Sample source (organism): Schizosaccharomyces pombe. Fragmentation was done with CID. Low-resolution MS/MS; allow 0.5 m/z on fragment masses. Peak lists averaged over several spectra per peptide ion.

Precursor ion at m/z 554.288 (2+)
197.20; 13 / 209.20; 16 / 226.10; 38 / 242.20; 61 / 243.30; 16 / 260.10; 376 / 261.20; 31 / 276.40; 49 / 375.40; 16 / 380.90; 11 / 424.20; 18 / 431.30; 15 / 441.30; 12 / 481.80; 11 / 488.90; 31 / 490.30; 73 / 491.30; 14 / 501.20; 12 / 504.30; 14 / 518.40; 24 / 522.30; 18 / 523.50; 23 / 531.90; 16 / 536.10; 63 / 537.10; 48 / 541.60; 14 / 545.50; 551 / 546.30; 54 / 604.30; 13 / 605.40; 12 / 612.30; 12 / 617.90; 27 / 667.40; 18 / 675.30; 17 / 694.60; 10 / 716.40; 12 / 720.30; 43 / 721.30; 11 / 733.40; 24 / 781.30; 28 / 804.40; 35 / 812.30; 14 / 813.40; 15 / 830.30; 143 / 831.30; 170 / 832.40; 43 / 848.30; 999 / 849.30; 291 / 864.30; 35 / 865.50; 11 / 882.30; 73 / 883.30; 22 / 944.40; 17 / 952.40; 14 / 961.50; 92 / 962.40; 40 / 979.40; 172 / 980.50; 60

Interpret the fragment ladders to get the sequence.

Precursor: m/z 554.288; charge: 2+; neutral mass: 1106.561 Da.

y ladder from the C-terminus, baseline water + proton = 19.018:
y2 260.10: +241.08 = a gap that fits K/Q + L/I (order open)
y? 781.30: +521.20 = a gap of unknown composition
y? 882.30: +101.00 = T
y? 979.40: +97.10 = P
From the end of the y ladder to the whole peptide (MH+): 128.17 = K/Q

Here is the b series, read from the N-terminus and starting from a proton (1.007):
b2 226.10: +225.09 = a gap that fits K/Q + P (order open)
b? 733.40: +507.30 = a gap of unknown composition
b? 848.30: +114.90 = D
b? 961.50: +113.20 = L/I
Delta (MH+ - H2O - last b): 128.06 = K/Q

Across the two ladders, b 733.40 to the complement of y 781.30: 406.12 = a gap of unknown composition

So far the sequence reads (K/Q)PT<gap 406.12>DL(K/Q), with masses in place of the unread parts. Read L as L or I.

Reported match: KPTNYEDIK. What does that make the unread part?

NYE weighs 406.149, for the gap of 406.12.
The whole peptide comes to 1106.561 Da, against 1106.561 measured.

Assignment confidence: 99%
Peaks accounted for:
ion	m/z
y2	260.10
y6	781.30
y7	882.30
y8	979.40
y8++	490.30
b2	226.10
b6	733.40
b7	848.30
b8	961.50
y2-H2O	242.20
y7-H2O	864.30
b7-H2O	830.30
b7-NH3	831.30
precursor-H2O++	545.50
b7-NH3 isotope	832.40
b7 isotope	849.30
y7 isotope	883.30
y8 isotope	980.50